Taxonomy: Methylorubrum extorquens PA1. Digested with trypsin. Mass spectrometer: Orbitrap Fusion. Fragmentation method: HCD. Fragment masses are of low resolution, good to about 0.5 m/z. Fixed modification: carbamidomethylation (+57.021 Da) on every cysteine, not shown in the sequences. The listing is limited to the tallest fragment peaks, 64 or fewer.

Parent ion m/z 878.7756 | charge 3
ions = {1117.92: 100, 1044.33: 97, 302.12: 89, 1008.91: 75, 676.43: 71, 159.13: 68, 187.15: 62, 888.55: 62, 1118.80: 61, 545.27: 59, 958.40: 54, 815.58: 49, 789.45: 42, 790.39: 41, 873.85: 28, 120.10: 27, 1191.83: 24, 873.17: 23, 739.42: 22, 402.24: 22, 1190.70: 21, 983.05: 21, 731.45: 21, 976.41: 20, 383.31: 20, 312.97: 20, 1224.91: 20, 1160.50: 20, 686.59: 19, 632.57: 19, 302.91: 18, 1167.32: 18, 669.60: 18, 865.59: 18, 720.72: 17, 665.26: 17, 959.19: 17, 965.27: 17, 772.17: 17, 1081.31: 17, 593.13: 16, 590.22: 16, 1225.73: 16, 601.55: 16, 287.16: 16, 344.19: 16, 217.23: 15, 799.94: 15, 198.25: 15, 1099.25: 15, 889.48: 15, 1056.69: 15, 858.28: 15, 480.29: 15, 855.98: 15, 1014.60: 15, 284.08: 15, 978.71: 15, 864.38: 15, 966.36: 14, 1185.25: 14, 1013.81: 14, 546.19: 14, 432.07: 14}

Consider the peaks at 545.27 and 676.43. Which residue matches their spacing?
Observed difference: 131.16. Matching residue: methionine (M). Residue mass: 131.04.

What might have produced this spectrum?
SVDVFATPLRDEDDSVVLMLQER (prob. 0.99)

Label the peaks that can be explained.
120.10,Imm-F
159.13,a2
187.15,b2
284.08,b3-H2O
287.16,y2-NH3
302.12,b3
383.31,b4-H2O
545.27,y4
546.19,y4+i
601.55,b11^2
676.43,y5
789.45,y6
815.58,b15-H2O^2
873.85,b16^2
888.55,y7
889.48,y7+i
958.40,y16^2
1008.91,y17^2
1044.33,y18^2
1117.92,y19^2
1167.32,y20^2
1224.91,y21^2

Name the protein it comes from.
histidine kinase (KEC54_15790, A0AAX3W9I7), residues 99 to 121; the same sequence is also encoded elsewhere (other genes: 2).

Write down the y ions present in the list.
y4, y5, y6, y7, y16, y17, y18, y19, y20 and y21.